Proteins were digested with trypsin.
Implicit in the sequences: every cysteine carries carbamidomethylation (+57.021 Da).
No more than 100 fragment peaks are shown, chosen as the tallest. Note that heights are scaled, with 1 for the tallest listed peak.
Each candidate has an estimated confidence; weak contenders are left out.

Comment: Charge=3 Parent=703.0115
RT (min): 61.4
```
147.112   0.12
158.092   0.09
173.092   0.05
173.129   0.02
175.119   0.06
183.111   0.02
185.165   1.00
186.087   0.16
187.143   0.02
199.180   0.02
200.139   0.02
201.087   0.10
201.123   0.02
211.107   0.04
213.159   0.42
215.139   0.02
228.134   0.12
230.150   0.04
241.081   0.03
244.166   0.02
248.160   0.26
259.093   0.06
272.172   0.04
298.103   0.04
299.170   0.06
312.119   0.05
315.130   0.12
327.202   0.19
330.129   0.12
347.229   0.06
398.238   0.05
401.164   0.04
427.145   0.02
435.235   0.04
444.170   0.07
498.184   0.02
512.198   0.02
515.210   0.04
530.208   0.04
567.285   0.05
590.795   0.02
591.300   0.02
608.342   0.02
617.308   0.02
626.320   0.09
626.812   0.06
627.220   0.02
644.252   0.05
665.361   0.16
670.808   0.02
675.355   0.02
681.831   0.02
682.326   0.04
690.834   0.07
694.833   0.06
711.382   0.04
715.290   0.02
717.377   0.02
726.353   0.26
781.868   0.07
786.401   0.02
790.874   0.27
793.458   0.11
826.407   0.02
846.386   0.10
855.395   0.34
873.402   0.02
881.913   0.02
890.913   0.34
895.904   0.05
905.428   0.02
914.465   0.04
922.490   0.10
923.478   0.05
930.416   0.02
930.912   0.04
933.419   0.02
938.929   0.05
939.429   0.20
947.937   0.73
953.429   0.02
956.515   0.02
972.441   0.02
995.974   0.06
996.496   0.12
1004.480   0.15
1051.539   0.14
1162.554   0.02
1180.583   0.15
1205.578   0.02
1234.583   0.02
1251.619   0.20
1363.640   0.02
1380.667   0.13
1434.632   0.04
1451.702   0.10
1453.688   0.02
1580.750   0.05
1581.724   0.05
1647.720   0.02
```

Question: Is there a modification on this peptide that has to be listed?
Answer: No, there is none to report.

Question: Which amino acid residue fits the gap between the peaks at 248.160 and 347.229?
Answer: The gap equals 99.069 and corresponds to valine (V), which has a residue mass of 99.068.

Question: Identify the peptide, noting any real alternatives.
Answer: VLNAEEAEAEEEKGNFVTK
ID confidence: almost certain
Next best: none

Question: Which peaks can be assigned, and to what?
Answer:
ion	m/z
y1	147.112
internal NA-CO	158.092
internal AE-CO	173.092
internal VT-CO	173.129
internal VT-H2O	183.111
a2	185.165
internal NA	186.087
internal LN-CO	200.139
internal AE	201.087
internal VT	201.123
b2	213.159
internal LN	228.134
y2-H2O	230.150
internal EE-H2O	241.081
y2	248.160
internal EE	259.093
internal LNA	299.170
internal AEE-H2O	312.119
internal NAE	315.130
b3	327.202
internal AEE	330.129
y3	347.229
b4	398.238
internal AEEA	401.164
internal NAEE	444.170
y10++	590.795
y10++ 13C	591.300
y5	608.342
y11-H2O++	617.308
y6	665.361
y12-H2O++	681.831
y12-NH3++	682.326
y12++	690.834
y13++	726.353
y14-H2O++	781.868
y14++	790.874
y7	793.458
y15-H2O++	846.386
y15++	855.395
y16-H2O++	881.913
y16++	890.913
y8	922.490
y17-H2O++	938.929
y17-NH3++	939.429
y17++	947.937
b18-NH3++	972.441
y18++	1004.480
y9	1051.539
y10	1180.583
y11-NH3	1234.583
y11	1251.619
y12-NH3	1363.640
y12	1380.667
y13	1451.702
y14	1580.750

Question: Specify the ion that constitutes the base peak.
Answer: For m/z 185.165, the assignment is a2: the first 2 residues (VL), charge 1+, minus CO.